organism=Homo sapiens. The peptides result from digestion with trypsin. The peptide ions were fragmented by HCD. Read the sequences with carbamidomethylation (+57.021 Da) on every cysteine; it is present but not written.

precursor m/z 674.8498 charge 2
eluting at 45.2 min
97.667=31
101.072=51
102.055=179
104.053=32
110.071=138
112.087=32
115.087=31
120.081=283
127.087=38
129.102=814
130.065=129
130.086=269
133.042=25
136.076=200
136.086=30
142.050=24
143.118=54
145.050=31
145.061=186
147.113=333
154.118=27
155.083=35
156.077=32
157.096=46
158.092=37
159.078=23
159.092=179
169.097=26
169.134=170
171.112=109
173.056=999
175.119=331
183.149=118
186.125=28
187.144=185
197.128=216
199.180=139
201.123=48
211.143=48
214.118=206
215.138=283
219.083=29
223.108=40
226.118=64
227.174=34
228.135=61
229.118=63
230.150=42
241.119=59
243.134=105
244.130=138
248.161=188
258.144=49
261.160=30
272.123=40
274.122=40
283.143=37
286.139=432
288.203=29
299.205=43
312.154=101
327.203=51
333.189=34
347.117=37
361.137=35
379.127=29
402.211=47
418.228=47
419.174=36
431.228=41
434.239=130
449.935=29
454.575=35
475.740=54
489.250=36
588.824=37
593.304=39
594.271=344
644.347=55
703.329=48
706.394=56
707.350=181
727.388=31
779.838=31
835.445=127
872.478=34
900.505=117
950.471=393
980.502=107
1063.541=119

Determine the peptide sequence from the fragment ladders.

The precursor m/z of 674.8498 at charge 2+ translates to a neutral mass of 1347.685 Da.

Stepping through the y ions from the C-terminus, beginning from water plus a proton (19.018):
y1 147.113: +128.095 = K
y2 248.161: +101.048 = T
y3 434.239: +186.078 = W
y4 594.271: +160.032 = C(+57.02)
y5 707.350: +113.079 = L/I
y6 835.445: +128.095 = K
y7 950.471: +115.026 = D
y8 1063.541: +113.070 = L/I
From the final y ion to the whole peptide (MH+): 285.15 = a mass that would fit E + R, or V + W

The b series goes from the N-terminus, and its starting value is a proton (1.007):
b 173.056: +172.049 = a mass that would fit D + G
b 286.139: +113.083 = L/I

What the steps support is <gap 172.049>LLDKLCWTK; they leave the rest open. I and L are not distinguished.

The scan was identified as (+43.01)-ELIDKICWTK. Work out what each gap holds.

(+43.01)-E accounts for the 172.049 gap (calc. 172.048).
The peptide's calculated mass is 1347.686 Da.

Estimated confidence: high
Fragment matches: 102.055 is imm(E), 129.102 is y1-H2O, 130.086 is y1-NH3, 133.042 is imm(C(cam)), 145.061 is a1, 147.113 is y1, 159.092 is imm(W), 173.056 is b1, 199.180 is int. LI-CO, 201.123 is int. ID-CO, 227.174 is int. LI, 229.118 is int. ID, 230.150 is y2-H2O, 244.130 is int. DK, 248.161 is y2, 258.144 is a2, 274.122 is int. IC, 286.139 is b2, 347.117 is int. CW, 418.228 is y6++, 434.239 is y3, 475.740 is y7++, 588.824 is y9++, 594.271 is y4, 707.350 is y5, 835.445 is y6, 950.471 is y7, 1063.541 is y8